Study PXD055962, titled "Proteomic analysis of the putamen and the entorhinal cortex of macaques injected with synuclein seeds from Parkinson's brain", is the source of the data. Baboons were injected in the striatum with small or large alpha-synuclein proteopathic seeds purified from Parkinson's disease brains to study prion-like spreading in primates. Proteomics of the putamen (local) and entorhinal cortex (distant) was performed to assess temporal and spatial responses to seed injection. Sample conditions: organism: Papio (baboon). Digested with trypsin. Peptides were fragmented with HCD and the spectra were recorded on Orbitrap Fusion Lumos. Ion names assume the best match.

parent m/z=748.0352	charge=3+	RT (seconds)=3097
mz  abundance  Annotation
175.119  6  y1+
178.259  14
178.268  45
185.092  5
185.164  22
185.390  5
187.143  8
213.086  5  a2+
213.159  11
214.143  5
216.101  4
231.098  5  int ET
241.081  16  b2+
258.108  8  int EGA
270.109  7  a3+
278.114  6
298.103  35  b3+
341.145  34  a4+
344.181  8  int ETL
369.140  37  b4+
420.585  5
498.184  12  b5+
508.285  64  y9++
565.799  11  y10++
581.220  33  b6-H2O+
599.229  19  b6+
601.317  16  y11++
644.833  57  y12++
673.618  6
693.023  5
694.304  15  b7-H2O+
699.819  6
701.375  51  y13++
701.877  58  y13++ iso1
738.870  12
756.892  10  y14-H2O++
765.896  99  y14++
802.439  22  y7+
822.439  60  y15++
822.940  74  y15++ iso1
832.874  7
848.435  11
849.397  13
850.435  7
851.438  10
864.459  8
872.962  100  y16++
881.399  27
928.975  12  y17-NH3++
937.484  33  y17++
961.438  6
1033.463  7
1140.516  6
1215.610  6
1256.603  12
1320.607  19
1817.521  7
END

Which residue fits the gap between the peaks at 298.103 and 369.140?
The gap equals 71.037 and corresponds to alanine (A), which has a residue mass of 71.037.

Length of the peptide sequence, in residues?
It contains 21 residues.

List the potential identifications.
[Gln->pyro-Glu]-QEGAETLELSADGRPVTTQTR
Reliability: almost certain

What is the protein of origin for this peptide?
Vesicular glutamate transporter 1 (SLC17A7, A0A0A0MUK5, Papio anubis), residues 27 to 47.

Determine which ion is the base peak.
The ion at m/z 872.962 is y16++, corresponding to the last 16 residues (TLELSADGRPVTTQTR), charge 2+.

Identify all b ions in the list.
b2, b3, b4, b5 and b6.